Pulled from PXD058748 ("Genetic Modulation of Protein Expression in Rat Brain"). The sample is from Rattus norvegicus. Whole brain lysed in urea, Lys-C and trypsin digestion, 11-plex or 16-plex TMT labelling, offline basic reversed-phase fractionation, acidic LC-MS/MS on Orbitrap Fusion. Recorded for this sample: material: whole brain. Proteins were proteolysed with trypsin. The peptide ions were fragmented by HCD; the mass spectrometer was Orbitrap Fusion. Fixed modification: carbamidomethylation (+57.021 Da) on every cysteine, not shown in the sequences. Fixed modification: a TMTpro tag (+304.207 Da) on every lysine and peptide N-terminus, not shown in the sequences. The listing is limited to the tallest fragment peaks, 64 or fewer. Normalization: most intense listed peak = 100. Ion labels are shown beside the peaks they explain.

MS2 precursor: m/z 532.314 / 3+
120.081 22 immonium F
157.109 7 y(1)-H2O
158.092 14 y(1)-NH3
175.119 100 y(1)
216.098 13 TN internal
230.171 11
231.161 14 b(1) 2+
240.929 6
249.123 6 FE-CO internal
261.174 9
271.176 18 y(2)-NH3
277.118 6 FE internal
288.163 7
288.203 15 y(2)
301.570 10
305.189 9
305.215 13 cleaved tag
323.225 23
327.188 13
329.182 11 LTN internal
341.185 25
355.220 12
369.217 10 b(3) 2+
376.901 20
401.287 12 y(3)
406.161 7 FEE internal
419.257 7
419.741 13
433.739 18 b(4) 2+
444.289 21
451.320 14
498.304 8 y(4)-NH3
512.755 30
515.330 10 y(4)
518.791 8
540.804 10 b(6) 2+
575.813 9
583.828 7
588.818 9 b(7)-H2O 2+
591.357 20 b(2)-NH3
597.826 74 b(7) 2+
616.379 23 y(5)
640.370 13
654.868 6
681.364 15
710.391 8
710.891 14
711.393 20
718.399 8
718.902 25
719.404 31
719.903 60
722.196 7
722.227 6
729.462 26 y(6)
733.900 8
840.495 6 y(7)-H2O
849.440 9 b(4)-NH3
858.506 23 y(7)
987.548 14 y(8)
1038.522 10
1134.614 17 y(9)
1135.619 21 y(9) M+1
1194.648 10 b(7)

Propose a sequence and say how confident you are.
- RFEELTNLIR (prob. 99%)

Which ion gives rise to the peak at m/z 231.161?
The peak at m/z 231.161 comes from b(1) 2+, that is, the first residue (R), charge 2+.

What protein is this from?
Eukaryotic translation initiation factor 3 subunit C (Eif3c, B5DFC8), residues 56 to 65.